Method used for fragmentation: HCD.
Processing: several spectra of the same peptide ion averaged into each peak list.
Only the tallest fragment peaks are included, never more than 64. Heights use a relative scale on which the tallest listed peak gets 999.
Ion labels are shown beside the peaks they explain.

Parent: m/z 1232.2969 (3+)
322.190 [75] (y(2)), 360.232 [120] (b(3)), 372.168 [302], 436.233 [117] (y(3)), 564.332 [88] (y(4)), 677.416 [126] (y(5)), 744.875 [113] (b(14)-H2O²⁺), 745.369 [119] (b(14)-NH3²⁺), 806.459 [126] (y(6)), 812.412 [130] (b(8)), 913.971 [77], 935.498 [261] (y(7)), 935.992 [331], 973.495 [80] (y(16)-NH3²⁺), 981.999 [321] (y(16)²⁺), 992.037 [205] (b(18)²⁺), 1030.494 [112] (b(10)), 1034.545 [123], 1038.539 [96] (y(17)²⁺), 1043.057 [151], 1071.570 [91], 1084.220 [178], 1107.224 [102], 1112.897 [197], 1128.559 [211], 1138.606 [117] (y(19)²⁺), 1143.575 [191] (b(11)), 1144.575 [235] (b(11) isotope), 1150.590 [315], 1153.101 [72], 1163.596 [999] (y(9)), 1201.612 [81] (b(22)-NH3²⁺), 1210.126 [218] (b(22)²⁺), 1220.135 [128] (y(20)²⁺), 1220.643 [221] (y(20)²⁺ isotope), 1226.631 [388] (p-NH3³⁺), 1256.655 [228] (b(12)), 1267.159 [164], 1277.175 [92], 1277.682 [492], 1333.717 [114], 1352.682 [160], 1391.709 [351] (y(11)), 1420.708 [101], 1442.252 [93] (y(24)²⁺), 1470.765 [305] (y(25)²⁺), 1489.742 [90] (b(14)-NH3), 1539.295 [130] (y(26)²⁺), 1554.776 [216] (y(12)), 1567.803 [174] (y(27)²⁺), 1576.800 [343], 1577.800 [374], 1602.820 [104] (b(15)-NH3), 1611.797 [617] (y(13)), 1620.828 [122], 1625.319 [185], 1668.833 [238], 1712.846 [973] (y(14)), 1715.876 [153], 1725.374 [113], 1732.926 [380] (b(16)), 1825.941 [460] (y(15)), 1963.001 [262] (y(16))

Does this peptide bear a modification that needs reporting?
No, none to report.

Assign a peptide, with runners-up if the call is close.
FVLSNGHGSMLIYSLLHLTGYDLPMEELKNFR - 99%

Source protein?
Transketolase 1 (tktA, P27302), residues 60 to 91.